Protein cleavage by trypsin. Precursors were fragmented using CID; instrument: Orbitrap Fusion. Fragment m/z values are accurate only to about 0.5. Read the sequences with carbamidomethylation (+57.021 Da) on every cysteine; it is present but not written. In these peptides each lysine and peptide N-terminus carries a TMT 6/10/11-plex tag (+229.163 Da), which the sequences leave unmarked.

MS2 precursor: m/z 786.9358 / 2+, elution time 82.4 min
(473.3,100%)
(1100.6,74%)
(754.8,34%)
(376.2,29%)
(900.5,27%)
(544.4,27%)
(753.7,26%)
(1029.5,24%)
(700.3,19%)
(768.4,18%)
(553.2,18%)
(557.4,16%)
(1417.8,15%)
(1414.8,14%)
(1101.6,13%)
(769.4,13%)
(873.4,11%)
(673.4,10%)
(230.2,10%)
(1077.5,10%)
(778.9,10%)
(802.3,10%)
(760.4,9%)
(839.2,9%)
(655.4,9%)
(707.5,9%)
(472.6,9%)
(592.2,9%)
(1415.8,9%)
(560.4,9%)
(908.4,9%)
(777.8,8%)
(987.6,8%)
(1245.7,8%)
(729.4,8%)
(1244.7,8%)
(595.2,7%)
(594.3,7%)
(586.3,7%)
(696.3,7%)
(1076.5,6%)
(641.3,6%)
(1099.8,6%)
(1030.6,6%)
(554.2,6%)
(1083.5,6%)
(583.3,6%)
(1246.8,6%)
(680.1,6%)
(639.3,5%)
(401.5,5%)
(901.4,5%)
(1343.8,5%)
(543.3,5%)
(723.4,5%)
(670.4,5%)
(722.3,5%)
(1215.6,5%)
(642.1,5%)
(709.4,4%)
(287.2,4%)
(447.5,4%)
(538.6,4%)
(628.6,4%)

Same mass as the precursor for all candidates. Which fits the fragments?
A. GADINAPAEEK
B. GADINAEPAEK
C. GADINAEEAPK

GADINAEEAPK (C). Number of matched b and y ions: 11 for A, 13 for B and 15 for C.

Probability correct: 99%
Peaks accounted for: y1 at 376.2; y2 at 473.3; y3 at 544.4; y4 at 673.4; y6 at 873.4; y7 at 987.6; y8 at 1100.6; y9 at 1215.6; b1 at 287.2; b4 at 586.3; b5 at 700.3; b7 at 900.5; b8 at 1029.5; y4-H2O at 655.4; precursor-H2O(2+) at 777.8; precursor-NH3(2+) at 778.9; b7 M+1 at 901.4; b8 M+1 at 1030.6; y8 M+1 at 1101.6